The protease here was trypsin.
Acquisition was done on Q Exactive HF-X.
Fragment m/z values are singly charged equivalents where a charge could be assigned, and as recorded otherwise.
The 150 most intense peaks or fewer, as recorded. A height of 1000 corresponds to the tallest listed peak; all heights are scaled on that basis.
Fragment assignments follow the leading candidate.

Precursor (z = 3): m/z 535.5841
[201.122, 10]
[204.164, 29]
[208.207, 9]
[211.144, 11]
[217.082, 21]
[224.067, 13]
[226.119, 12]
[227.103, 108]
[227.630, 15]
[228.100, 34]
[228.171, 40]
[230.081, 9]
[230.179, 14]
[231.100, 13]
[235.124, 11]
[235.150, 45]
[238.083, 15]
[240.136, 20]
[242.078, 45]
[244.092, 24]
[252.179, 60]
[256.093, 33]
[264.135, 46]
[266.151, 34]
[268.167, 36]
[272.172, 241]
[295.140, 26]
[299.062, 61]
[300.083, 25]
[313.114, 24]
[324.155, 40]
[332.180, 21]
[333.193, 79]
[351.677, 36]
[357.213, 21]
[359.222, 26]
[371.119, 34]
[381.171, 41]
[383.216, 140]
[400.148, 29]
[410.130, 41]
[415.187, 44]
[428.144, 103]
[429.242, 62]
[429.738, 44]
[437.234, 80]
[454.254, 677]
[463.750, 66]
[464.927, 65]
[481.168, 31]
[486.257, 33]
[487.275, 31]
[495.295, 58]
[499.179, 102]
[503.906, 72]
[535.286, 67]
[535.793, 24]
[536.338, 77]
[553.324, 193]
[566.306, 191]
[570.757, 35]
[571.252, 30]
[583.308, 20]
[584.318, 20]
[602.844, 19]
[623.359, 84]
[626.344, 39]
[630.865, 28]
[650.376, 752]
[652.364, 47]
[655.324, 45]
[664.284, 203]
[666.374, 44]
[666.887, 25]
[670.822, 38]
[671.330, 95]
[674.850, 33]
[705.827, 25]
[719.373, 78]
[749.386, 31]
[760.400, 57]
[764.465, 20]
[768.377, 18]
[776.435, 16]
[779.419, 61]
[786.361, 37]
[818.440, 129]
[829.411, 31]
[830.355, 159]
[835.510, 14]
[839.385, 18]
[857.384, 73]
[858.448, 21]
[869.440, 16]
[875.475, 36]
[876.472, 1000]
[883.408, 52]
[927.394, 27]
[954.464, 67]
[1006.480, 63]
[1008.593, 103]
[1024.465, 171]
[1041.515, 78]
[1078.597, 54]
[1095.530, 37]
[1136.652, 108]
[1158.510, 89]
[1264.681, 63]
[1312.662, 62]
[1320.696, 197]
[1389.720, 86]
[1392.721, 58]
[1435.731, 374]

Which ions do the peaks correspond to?
252.18 = y2 +AR(+6.02), 383.22 = y3 +M, 454.25 = y4 +A, 227.63 = y4^2, 553.32 = y5 +V, 650.38 = y6 +P, 779.42 = y7 +E, 876.47 = y8 +P, 1008.59 = y9 +K(+4.03), 1136.65 = y11 +GA, 626.34 = y12^2 +D, 235.15 = y2-NH3, 429.74 = y8-H2O^2, 1320.70 = y13-H3PO4, 1435.73 = y14-H3PO4, 256.09 = b3-H3PO4, 371.12 = b4-H3PO4, 428.14 = b5-H3PO4, 499.18 = b6-H3PO4, 204.16 = internal AK(+4.03), 227.10 = internal PE, 230.18 = internal K(+4.03)P, 244.09 = internal DGA, 268.17 = internal PVA, 324.16 = internal PEP, 359.22 = internal K(+4.03)PE

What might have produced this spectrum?
ADS(+79.97)DGAK(+4.03)PEPVAMAR(+6.02) (99%)

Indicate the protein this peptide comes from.
Hepatoma-derived growth factor-related protein 2 (HDGFL2, Q7Z4V5), residues 238 to 252.

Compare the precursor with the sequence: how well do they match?
Expected m/z 535.5843; deviation -0.4 ppm.

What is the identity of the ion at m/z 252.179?
The peak at m/z 252.179 is y2: the last 2 residues (AR), charge 1+.